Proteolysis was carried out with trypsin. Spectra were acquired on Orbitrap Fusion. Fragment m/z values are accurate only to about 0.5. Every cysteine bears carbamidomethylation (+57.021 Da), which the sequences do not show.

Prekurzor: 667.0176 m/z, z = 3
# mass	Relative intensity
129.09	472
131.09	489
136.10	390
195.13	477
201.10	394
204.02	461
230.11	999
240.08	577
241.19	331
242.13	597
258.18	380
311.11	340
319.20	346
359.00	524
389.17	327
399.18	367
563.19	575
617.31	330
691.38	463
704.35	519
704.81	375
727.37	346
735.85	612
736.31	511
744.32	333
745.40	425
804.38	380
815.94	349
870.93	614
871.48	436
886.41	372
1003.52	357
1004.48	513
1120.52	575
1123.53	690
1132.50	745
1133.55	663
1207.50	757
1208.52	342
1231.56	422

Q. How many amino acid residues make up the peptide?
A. A total of 17 residues.

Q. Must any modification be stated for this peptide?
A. No, none.

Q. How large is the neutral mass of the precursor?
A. 1998.031 Da, found by subtracting 1.00728 from the m/z and multiplying the difference by 3.

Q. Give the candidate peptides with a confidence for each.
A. IQQAAQQVEEEKLDIEK - 0.99

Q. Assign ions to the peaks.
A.
y1-H2O	129.09
b2	242.13
y3	389.17
b10^2	563.19
y5	617.31
y12^2	744.32
y6	745.40
y8	1003.52
y9	1132.50
y9 M+1	1133.55
y10	1231.56